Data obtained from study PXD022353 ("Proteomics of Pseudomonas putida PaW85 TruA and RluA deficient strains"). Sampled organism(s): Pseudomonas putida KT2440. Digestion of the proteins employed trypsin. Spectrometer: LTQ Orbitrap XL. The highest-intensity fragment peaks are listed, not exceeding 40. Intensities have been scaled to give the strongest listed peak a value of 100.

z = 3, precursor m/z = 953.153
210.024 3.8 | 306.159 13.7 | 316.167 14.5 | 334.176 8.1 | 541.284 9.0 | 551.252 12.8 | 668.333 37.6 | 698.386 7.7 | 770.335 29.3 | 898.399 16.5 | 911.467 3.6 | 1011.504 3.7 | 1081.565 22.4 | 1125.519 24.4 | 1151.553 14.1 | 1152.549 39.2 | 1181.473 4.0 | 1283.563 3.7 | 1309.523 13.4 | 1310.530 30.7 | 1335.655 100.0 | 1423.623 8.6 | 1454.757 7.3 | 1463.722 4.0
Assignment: LAQQQQDVLGLEAGAPINLQGSSYGGSR
Confidence: fairly confident
Runners-up: none
Theoretical neutral mass: 2856.4366 Da
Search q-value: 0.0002
Protein: Sarcosine oxidase (PP_3775, Q88GE9)
Protein positions: 23-50
Organism: Pseudomonas putida
What each peak is: 770.335 is y8+, 898.399 is y9+, 1011.504 is y10+, 1125.519 is y11+, 1335.655 is y13+, 668.333 is y13++, 1463.722 is y15+, 911.467 is b8+, 1081.565 is b10+